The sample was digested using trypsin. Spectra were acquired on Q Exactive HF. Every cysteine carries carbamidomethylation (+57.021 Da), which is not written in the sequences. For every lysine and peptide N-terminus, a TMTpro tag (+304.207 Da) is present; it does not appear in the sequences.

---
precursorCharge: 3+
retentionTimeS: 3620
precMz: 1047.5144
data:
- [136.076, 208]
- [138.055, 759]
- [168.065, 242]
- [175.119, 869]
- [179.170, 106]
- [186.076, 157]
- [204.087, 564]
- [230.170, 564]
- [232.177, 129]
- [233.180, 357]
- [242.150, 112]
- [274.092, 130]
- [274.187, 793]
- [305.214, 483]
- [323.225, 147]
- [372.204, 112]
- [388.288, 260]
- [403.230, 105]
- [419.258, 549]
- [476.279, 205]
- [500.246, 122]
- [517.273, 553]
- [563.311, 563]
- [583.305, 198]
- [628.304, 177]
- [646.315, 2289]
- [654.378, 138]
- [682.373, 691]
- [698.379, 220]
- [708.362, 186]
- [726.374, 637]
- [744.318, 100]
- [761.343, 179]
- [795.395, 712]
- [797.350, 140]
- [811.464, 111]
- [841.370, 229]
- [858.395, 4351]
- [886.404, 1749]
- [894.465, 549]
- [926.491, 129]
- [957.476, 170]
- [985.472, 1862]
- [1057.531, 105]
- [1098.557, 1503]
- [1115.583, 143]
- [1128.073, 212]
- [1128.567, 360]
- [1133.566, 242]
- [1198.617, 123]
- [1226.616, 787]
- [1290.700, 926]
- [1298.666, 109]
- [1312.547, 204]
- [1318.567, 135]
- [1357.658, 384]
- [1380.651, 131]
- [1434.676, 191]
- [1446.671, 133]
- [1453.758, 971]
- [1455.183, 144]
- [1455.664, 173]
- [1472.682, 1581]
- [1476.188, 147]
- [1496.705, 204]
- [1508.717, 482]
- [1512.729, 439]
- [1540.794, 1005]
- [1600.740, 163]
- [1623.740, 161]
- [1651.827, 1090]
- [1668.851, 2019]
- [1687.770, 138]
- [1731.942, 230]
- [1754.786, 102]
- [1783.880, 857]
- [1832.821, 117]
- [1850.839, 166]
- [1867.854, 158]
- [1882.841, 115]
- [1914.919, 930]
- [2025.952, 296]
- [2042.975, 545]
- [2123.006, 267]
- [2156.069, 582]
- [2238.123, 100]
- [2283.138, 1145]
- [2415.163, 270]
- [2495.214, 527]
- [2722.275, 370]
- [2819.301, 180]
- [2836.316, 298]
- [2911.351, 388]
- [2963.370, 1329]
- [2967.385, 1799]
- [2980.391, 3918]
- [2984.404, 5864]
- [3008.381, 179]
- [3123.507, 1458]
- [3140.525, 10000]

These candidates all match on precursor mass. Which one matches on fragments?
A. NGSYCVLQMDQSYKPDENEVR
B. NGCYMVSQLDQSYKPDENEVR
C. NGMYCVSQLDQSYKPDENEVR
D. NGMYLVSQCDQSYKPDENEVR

The answer is NGSYCVLQMDQSYKPDENEVR, option A.

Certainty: 99%
Matched peaks: Y immonium at 136.076, y1 at 175.119, LQ internal at 242.150, y2 at 274.187, intact tag at 305.214, y3 at 403.230, b1 at 419.258, b2 at 476.279, y4-NH3 at 500.246, y4 at 517.273, b3 at 563.311, y5-H2O at 628.304, y5 at 646.315, a4 at 698.379, b4-H2O at 708.362, b4 at 726.374, y6-NH3 at 744.318, y6 at 761.343, QSYK internal at 811.464, y7-NH3 at 841.370, y7 at 858.395, b5 at 886.404, a6 at 957.476, b6 at 985.472, b7 at 1098.557, y16++ at 1128.073, y16++ isotope at 1128.567, b14-NH3++ at 1133.566, a8 at 1198.617, b8 at 1226.616, y8 at 1290.700, b9 at 1357.658, y9 at 1453.758, b10-NH3 at 1455.664, b10 at 1472.682, y10 at 1540.794, b11 at 1600.740, y11-NH3 at 1651.827, y11 at 1668.851, b12 at 1687.770, y12 at 1783.880, b13-H2O at 1832.821, b13 at 1850.839, y13 at 1914.919, y14-NH3 at 2025.952, y14 at 2042.975, y15 at 2156.069, b14 at 2283.138, y17 at 2415.163, b16 at 2495.214, y20 at 2722.275, precursor at 3140.525